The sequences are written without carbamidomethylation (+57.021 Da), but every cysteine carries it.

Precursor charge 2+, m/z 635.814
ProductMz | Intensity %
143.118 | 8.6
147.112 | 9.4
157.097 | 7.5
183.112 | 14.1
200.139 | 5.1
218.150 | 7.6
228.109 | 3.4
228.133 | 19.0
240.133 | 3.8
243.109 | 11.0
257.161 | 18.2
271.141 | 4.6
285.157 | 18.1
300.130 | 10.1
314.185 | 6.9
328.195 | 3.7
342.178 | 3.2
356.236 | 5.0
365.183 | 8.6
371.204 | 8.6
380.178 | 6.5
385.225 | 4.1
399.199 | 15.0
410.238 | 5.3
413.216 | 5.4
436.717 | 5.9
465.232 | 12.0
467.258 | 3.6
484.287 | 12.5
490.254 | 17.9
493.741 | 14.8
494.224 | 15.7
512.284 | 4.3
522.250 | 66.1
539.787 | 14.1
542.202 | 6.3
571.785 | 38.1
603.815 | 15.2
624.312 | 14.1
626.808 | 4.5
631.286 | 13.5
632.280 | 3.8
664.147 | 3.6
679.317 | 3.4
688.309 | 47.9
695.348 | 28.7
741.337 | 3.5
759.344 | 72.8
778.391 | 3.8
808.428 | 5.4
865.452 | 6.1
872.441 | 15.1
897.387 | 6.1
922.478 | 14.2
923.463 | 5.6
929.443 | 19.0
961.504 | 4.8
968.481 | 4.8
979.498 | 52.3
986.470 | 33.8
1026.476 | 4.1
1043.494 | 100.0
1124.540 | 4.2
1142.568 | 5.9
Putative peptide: GAVGGGIAGHEM[+15.9949]AK
Confidence: 99%
Modifications: oxidation on M12; Theoretical neutral mass: 1269.6136 Da; Intensity explained: 87%; Cleavages seen: 12 of 13; From protein: Glycine zipper domain-containing protein (RvY_13337-1, A0A1D1VW31); Protein positions: 52-65; Taxon: Ramazzottius varieornatus; Cleavage: one end was not made by the enzyme
Peak labels:
147.112 y1
218.150 y2
365.183 y3
494.224 y4
631.286 y5
688.309 y6
759.344 y7
380.178 y7(2+)
872.441 y8
436.717 y8(2+)
929.443 y9
465.232 y9(2+)
986.470 y10
493.741 y10(2+)
1043.494 y11
522.250 y11(2+)
1142.568 y12
571.785 y12(2+)
228.133 b3
285.157 b4
342.178 b5
399.199 b6
512.284 b7
624.312 y6-CH4SO
695.348 y7-CH4SO
741.337 y7-H2O
808.428 y8-CH4SO
865.452 y9-CH4SO
922.478 y10-CH4SO
979.498 y11-CH4SO
1026.476 y11-NH3
490.254 y11-CH4SO(2+)
1124.540 y12-H2O
539.787 y12-CH4SO(2+)
200.139 a3
257.161 a4
314.185 a5
371.204 a6
484.287 a7
603.815 prec-CH4SO(2+)
626.808 prec-H2O(2+)
157.097 VG internal
271.141 VGGG internal

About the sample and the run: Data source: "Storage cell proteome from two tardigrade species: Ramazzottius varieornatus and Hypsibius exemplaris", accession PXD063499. Organisms in this study: Ramazzottius varieornatus and Hypsibius exemplaris. Recorded for this sample: material: storage cells; treatment: starved 48 h. The protease used was trypsin. Instrument: Orbitrap Exploris 480; fragmentation: HCD.